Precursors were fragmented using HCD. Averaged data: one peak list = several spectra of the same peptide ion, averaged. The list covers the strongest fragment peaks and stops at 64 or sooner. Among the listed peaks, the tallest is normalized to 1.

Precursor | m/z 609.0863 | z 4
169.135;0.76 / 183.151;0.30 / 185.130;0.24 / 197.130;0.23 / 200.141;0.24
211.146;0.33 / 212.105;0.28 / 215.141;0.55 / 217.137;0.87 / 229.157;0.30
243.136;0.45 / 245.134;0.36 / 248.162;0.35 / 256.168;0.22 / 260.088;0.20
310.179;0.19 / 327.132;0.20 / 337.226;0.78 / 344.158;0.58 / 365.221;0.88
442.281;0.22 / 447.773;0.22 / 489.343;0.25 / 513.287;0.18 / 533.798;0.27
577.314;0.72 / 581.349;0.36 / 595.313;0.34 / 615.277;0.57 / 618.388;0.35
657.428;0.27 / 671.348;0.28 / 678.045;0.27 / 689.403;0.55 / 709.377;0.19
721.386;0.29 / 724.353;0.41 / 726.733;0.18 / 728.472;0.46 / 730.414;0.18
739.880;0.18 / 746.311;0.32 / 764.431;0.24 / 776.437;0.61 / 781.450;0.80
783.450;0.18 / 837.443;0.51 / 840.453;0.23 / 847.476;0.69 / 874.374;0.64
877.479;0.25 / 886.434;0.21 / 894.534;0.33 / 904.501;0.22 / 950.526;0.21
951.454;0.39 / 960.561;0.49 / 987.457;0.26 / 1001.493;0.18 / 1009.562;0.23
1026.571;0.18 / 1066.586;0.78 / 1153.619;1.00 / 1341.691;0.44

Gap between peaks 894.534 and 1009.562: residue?
A difference of 115.028 is observed; it matches aspartate (D), residue mass 115.027.

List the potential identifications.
{"AALEQLKGLENLSGDLYEKITK": 0.99}

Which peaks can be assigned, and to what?
248.162 is y2, 256.168 is b3, 260.088 is int(SGD), 447.773 is y7^2, 489.343 is y4, 533.798 is y9^2, 577.314 is y10^2, 618.388 is y5, 726.733 is y19^3, 764.431 is y20^3, 781.450 is y6, 840.453 is y15^2, 894.534 is y7, 904.501 is y16^2, 1009.562 is y8, 1066.586 is y9, 1153.619 is y10

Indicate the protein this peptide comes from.
Aminopeptidase N (pepN, P04825), residues 846 to 867.

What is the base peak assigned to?
Peak at m/z 1153.619, assigned y10: the last 10 residues (SGDLYEKITK), charge 1+.